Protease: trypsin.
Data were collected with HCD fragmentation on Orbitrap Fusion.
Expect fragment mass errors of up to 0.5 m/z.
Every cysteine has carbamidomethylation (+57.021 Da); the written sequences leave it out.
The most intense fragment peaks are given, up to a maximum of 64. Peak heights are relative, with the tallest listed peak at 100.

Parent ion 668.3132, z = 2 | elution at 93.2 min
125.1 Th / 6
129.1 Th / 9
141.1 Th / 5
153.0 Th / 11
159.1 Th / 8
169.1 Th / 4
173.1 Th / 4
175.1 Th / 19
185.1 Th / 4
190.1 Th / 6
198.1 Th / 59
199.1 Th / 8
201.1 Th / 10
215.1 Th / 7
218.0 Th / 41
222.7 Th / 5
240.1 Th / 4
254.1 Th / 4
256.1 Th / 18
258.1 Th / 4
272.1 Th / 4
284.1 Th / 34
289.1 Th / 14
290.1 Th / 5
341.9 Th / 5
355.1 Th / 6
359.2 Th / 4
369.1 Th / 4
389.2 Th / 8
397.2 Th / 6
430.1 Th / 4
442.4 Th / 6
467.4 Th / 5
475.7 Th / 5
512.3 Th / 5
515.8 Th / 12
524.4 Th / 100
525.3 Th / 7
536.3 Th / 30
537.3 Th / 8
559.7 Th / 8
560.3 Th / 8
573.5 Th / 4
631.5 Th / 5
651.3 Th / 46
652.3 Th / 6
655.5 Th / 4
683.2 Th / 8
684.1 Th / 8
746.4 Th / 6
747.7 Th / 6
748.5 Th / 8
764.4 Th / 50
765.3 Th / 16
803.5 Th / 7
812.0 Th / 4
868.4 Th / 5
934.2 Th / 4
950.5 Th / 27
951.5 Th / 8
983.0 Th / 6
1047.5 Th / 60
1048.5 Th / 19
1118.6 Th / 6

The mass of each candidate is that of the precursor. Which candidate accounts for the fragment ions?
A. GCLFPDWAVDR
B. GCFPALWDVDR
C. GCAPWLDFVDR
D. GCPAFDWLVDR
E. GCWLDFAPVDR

C, GCAPWLDFVDR.

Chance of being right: 0.99
Labelled peaks: [(175.1, "y1"), (290.1, "y2"), (389.2, "y3"), (536.3, "y4"), (651.3, "y5"), (764.4, "y6"), (950.5, "y7"), (475.7, "y7²⁺"), (1047.5, "y8"), (524.4, "y8²⁺"), (1118.6, "y9"), (218.0, "b2"), (289.1, "b3"), (746.4, "y6-H2O"), (201.1, "b2-NH3"), (190.1, "a2"), (159.1, "immonium W"), (537.3, "y4 13C"), (652.3, "y5 13C"), (765.3, "y6 13C"), (951.5, "y7 13C"), (1048.5, "y8 13C")]